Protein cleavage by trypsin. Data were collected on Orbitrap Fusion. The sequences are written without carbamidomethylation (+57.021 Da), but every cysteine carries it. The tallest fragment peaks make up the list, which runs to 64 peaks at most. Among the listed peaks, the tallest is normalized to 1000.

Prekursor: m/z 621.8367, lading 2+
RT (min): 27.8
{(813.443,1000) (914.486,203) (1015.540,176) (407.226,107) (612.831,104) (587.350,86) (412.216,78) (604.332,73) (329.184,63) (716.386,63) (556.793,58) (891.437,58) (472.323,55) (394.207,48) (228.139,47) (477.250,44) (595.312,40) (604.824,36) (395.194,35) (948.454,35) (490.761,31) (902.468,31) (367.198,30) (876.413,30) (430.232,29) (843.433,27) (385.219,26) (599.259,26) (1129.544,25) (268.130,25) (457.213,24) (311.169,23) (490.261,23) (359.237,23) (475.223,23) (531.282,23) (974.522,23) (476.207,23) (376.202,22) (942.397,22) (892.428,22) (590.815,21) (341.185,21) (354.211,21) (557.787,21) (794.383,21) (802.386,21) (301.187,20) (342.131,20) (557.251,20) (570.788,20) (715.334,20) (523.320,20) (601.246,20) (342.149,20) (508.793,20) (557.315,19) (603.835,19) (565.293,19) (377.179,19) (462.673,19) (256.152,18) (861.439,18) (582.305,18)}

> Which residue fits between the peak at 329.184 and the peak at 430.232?
A difference of 101.048 is observed; it matches threonine (T), residue mass 101.048.

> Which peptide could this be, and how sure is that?
1) LNTTPEDIIAR, probability 0.99

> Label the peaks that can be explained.
y3 359.237, y4 472.323, y5 587.350, y6 716.386, y7 813.443, y7 2+ 407.226, y8 914.486, y9 1015.540, y10 2+ 565.293, b2 228.139, b3 329.184, b4 430.232, y10-NH3 2+ 556.793, b3-H2O 311.169, b4-H2O 412.216, a3 301.187, prec-H2O 2+ 612.831, internal-PED 342.131